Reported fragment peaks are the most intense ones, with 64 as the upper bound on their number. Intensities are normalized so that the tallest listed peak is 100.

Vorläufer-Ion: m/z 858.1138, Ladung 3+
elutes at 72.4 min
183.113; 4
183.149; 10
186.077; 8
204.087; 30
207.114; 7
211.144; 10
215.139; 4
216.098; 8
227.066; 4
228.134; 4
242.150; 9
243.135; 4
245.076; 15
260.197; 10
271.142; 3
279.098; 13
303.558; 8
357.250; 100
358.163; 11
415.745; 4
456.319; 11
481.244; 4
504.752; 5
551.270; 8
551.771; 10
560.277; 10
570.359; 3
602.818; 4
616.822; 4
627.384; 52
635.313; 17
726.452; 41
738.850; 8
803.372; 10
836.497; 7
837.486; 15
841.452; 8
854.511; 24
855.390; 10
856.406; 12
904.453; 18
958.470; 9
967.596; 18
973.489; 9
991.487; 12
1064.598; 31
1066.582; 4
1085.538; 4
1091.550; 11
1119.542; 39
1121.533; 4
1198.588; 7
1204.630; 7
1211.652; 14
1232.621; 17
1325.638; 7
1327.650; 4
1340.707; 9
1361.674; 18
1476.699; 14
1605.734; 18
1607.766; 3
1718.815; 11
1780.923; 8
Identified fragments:
260.197: y2 +LK
357.250: y3 +P
456.319: y4 +V
570.359: y5 +N
627.384: y6 +G
726.452: y7 +V
854.511: y8 +Q
967.596: y9 +L
1211.652: y11 +DE
1340.707: y12 +E
279.098: b2 +YD
635.313: b5 +LSR
904.453: b8 +PTA
991.487: b9 +S
1119.542: b10 +Q
560.277: b10^2
1232.621: b11 +L
616.822: b11^2
1361.674: b12 +E
1476.699: b13 +D
738.850: b13^2
1605.734: b14 +E
803.372: b14^2
1718.815: b15 +L
973.489: b17^2 +QV
837.486: y8-NH3
551.270: b10-H2O^2
551.771: b10-NH3^2
1091.550: a10
1204.630: a11
183.149: int PL-CO
211.144: int PL
215.139: int LE-CO
216.098: int SQ
227.066: int ED-H2O
228.134: int QV
242.150: int QL
243.135: int LE
245.076: int ED
271.142: int VGN
358.163: int LED
Match: YDLSRPTASQLEDELQVGNVPLK, 99%
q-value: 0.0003
Measured neutral mass: 2571.320 Da

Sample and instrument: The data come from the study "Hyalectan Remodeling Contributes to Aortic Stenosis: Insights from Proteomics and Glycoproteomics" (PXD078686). The biological material was derived from Homo sapiens. Sample conditions: material: aortic valve leaflet; extract: 4 M guanidine hydrochloride extract (core matrisome), deglycosylated. Enzymatic digestion was performed using trypsin. The peptide ions were fragmented by HCD; the mass spectrometer was Q Exactive HF.